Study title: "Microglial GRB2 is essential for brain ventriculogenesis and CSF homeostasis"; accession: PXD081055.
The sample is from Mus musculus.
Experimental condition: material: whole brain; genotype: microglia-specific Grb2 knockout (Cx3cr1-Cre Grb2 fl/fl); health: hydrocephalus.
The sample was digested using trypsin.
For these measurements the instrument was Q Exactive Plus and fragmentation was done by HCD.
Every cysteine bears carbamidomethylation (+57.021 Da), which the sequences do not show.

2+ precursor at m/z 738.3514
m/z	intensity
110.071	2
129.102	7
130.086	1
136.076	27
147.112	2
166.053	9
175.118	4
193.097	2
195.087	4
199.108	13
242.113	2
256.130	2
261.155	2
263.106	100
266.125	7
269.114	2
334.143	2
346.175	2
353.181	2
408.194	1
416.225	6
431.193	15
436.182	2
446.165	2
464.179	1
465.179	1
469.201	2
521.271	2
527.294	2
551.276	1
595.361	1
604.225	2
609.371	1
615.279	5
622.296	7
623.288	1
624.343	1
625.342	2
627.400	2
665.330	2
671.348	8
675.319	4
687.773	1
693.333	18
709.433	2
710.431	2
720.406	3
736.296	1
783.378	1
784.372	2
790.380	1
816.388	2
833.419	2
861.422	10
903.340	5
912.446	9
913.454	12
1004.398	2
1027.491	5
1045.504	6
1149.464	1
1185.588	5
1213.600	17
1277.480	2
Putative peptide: GHAPSTAAPAPSPAPM[+15.9949] - firm, 99%
Monoisotopic mass: 1474.6875 Da; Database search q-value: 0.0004; Protein match: Transmembrane protein 163 (Tmem163, Q8C996); Position in protein: 24-39; Taxon: Mus musculus; Observed mass: 1474.688 Da
Ions assigned: 166.05 (y1) | 263.11 (y2) | 334.14 (y3) | 431.19 (y4) | 615.28 (y6) | 783.38 (y8) | 195.09 (b2) | 266.13 (b3) | 622.30 (b7) | 693.33 (b8) | 790.38 (b9) | 861.42 (b10) | 1045.50 (b12) | 1213.60 (b14) | 199.11 (y2-64) | 675.32 (b8-18) | 1027.49 (b12-18) | 256.13 (APS internal) | 353.18 (PAPS internal) | 521.27 (PAPSPA internal) | 110.07 (imm H)